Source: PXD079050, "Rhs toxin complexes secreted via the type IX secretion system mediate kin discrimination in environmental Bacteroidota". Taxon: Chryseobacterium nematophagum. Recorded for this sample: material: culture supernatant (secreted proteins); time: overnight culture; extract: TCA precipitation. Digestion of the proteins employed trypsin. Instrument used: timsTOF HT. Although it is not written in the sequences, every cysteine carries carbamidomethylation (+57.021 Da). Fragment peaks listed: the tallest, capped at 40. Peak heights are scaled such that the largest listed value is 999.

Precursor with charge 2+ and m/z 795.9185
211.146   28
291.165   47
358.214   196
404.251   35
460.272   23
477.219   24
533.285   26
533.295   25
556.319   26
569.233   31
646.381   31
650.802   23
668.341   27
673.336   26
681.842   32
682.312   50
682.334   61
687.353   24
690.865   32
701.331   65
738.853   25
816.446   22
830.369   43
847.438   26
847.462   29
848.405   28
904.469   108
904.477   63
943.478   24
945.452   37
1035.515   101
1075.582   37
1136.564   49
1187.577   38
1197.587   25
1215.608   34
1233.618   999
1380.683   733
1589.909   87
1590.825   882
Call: PIFPTMGSNIELSGK
Conf.: 99%
Other candidates: none close
Modified residues: none
Formula: C71H115N17O22S
Mass error: +6.4 ppm
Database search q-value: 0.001
Protein match: Outer membrane protein assembly factor BamA (bamA, A0A3M7TE86)
Species: Chryseobacterium nematophagum
Precursor neutral mass: 1589.822 Da
Cleavage: one end was not made by the enzyme
Fragment annotation:
211.146   28 "b2"
291.165   47 "y3"
358.214   196 "b3"
404.251   35 "y4"
460.272   23 "?"
477.219   24 "internal FPTM"
533.285   26 "?"
533.295   25 "y5"
556.319   26 "b5"
569.233   31 "?"
646.381   31 "y6"
650.802   23 "?"
668.341   27 "?"
673.336   26 "?"
681.842   32 "y13-H2O²⁺"
682.312   50 "?"
682.334   61 "y13-NH3²⁺"
687.353   24 "b6"
690.865   32 "?"
701.331   65 "?"
738.853   25 "?"
816.446   22 "?"
830.369   43 "?"
847.438   26 "?"
847.462   29 "y8"
848.405   28 "?"
904.469   108 "?"
904.477   63 "y9"
943.478   24 "?"
945.452   37 "b9"
1035.515   101 "y10"
1075.582   37 "?"
1136.564   49 "y11"
1187.577   38 "b11"
1197.587   25 "?"
1215.608   34 "y12-H2O"
1233.618   999 "y12"
1380.683   733 "y13"
1589.909   87 "?"
1590.825   882 "parent"